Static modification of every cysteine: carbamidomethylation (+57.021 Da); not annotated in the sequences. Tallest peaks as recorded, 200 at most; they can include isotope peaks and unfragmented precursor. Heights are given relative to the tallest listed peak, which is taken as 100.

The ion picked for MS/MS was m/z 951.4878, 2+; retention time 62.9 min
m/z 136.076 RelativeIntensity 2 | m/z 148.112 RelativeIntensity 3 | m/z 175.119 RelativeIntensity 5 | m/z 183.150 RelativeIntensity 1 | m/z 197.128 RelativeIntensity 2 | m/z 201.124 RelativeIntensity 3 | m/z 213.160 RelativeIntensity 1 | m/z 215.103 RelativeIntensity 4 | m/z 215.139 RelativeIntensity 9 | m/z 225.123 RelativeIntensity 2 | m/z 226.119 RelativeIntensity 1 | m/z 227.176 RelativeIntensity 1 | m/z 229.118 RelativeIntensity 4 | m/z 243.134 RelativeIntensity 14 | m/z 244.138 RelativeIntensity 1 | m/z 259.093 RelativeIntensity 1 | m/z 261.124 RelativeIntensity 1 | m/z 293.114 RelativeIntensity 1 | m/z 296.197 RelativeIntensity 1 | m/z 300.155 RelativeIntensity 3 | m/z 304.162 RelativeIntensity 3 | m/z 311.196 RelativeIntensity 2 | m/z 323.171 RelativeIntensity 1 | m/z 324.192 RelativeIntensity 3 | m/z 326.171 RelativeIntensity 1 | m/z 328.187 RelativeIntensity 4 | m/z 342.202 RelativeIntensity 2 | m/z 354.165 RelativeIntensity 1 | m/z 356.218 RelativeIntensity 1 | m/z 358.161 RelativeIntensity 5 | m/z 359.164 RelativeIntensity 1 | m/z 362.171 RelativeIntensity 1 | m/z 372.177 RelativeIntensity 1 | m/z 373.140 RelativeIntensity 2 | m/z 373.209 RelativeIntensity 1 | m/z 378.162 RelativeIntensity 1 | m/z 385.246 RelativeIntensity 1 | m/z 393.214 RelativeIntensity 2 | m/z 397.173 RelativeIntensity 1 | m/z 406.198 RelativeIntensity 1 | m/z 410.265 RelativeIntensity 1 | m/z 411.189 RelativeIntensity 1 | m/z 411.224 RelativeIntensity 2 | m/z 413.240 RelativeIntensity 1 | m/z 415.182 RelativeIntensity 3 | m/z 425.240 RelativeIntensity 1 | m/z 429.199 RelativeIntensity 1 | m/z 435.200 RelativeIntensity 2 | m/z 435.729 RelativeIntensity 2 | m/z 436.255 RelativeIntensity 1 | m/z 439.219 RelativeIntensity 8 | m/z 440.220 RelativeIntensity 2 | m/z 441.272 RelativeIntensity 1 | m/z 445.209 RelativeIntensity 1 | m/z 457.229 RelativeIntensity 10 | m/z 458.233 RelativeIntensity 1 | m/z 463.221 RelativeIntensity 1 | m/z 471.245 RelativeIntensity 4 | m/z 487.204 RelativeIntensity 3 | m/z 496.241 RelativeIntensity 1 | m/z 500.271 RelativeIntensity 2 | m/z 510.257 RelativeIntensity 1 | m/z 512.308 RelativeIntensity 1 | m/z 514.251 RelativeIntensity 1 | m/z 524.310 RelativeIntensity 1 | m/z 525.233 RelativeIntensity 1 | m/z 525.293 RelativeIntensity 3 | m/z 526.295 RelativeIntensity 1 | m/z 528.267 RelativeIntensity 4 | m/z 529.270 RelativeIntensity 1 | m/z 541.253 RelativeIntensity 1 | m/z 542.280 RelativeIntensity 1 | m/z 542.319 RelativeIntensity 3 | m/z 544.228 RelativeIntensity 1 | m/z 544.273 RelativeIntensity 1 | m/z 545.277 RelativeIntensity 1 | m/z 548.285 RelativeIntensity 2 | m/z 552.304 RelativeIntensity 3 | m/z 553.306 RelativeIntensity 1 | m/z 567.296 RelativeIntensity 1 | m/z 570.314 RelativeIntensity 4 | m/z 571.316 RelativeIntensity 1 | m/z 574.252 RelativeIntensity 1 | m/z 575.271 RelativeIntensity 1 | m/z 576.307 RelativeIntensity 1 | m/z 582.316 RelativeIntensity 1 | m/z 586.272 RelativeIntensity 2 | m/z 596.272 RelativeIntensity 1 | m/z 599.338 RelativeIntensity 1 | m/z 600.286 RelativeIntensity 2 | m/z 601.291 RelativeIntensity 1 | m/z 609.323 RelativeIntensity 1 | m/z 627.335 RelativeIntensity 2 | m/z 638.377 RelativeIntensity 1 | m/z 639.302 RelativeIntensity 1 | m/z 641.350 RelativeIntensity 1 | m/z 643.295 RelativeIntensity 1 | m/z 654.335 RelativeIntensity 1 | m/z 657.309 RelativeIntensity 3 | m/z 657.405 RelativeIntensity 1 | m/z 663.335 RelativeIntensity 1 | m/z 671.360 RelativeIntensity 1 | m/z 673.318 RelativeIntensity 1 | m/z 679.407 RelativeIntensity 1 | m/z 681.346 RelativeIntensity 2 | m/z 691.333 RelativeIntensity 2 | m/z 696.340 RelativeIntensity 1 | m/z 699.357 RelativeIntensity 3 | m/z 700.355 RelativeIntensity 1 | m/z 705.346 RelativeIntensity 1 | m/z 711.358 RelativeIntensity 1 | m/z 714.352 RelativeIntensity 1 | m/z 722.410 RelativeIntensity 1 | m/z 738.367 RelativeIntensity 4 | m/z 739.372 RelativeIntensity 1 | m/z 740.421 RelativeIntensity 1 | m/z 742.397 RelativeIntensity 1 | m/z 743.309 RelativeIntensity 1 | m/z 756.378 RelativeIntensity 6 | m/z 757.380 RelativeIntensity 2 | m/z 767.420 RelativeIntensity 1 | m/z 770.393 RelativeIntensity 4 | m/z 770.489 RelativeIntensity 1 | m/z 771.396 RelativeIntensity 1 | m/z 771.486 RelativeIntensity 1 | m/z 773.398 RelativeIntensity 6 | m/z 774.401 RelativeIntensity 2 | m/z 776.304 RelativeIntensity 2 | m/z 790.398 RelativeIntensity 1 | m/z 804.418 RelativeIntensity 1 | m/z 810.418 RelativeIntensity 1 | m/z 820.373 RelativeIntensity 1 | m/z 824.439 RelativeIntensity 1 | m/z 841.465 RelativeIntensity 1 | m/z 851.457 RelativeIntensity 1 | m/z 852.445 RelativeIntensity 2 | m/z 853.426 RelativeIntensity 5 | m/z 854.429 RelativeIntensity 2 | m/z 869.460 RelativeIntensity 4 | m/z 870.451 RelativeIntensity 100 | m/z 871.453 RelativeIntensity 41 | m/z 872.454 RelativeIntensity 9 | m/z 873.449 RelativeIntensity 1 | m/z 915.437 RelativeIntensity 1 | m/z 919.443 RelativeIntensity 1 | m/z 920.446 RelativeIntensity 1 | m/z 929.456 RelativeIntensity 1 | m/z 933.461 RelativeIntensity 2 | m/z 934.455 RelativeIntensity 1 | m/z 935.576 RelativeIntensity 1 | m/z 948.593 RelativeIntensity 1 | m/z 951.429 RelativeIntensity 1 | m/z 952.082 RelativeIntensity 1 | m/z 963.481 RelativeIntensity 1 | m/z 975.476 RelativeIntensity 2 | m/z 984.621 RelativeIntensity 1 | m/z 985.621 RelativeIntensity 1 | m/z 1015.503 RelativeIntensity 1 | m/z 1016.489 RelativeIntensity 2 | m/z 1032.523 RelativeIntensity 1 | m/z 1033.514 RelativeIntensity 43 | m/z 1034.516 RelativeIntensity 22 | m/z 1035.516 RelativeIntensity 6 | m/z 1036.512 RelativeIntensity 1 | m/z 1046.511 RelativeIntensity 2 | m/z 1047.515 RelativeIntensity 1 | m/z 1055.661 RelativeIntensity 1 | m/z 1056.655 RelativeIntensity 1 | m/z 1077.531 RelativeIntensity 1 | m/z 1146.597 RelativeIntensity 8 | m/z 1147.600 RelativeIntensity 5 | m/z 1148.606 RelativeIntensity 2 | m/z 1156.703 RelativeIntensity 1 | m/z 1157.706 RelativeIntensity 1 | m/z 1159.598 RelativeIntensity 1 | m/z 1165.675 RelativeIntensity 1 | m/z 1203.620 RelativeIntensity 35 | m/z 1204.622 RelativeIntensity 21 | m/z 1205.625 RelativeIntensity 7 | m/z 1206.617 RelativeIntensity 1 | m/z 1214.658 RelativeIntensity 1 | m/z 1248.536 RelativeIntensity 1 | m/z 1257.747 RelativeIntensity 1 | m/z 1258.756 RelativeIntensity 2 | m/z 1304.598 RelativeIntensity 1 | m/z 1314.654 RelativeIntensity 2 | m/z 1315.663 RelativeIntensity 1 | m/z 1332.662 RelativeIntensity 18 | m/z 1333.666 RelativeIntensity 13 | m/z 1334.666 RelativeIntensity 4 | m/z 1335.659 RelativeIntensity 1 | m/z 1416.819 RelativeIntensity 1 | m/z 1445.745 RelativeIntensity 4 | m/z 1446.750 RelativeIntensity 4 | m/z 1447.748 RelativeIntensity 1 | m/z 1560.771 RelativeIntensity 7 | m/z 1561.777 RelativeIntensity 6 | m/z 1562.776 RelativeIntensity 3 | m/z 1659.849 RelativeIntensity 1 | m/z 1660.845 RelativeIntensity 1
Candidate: ELVDLEGLYPPQLMER 0.99
Calculated monoisotopic mass: 1900.9605 Da; Intensity explained: 79%; Order taken from the database: E1-L2, P11-Q12
Identified fragments: {"136.076": "Y immonium", "175.119": "y1", "201.124": "int(DL-28)", "213.160": "int(LV)", "215.103": "int(VD)", "215.139": "a2", "225.123": "b2-18", "226.119": "int(PQ)", "229.118": "int(DL)", "243.134": "b2", "244.138": "b2 isotope", "261.124": "int(YP)", "300.155": "int(LEG)", "304.162": "y2", "323.171": "int(PPQ)", "324.192": "b3-18", "328.187": "int(LVD)", "342.202": "b3", "358.161": "int(DLE)", "359.164": "int(DLE) isotope", "413.240": "int(LEGL)", "415.182": "int(DLEG)", "435.200": "y3", "436.255": "int(PPQL)", "439.219": "b4-18", "440.220": "b4-18 isotope", "441.272": "int(LVDL)", "457.229": "b4", "458.233": "b4 isotope", "463.221": "int(EGLY)", "542.319": "a5", "548.285": "y4", "552.304": "b5-18", "553.306": "b5-18 isotope", "567.296": "int(PPQLM)", "570.314": "b5", "571.316": "b5 isotope", "671.360": "a6", "681.346": "b6-18", "696.340": "int(PPQLME)", "699.357": "b6", "700.355": "b6 isotope", "738.367": "b7-18", "739.372": "b7-18 isotope", "756.378": "b7", "757.380": "b7 isotope", "773.398": "y6", "774.401": "y6 isotope", "841.465": "a8", "851.457": "b8-18", "852.445": "y7-18", "853.426": "y7-17", "854.429": "y7-17 isotope", "869.460": "b8", "870.451": "y7", "871.453": "y7 isotope", "872.454": "y7 2nd isotope", "1015.503": "y8-18", "1016.489": "y8-17", "1032.523": "b9", "1033.514": "y8", "1034.516": "y8 isotope", "1035.516": "y8 2nd isotope", "1036.512": "y8 3rd isotope", "1146.597": "y9", "1147.600": "y9 isotope", "1148.606": "y9 2nd isotope", "1203.620": "y10", "1204.622": "y10 isotope", "1205.625": "y10 2nd isotope", "1314.654": "y11-18", "1315.663": "y11-18 isotope", "1332.662": "y11", "1333.666": "y11 isotope", "1334.666": "y11 2nd isotope", "1335.659": "y11 3rd isotope", "1445.745": "y12", "1446.750": "y12 isotope", "1447.748": "y12 2nd isotope", "1560.771": "y13", "1561.777": "y13 isotope", "1562.776": "y13 2nd isotope", "1659.849": "y14", "1660.845": "y14 isotope"}
Further peaks fit a co-eluting peptide: EIAGDGTTTATIIAQALVR, charge 2, m/z 951.02; its peaks: y6 657.405, y7 770.489, y9 984.621, y10 1055.661, y11 1156.703, y12 1257.747

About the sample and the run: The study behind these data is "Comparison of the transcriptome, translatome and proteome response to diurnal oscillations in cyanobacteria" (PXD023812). The sample analysed here came from Synechocystis sp. PCC 6803 substr. GT-I. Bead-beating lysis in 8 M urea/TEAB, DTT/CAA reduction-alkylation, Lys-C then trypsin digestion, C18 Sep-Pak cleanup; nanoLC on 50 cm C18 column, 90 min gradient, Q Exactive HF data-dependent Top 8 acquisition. Sample details: strain: PCC 6803 substrain GT-I; material: cells; medium: BG-11; setting: turbidostat photobioreactor, artificial day-night light regime, 7% CO2. Peptides were produced with trypsin as the protease. Instrument: Q Exactive HF (fragmentation by HCD).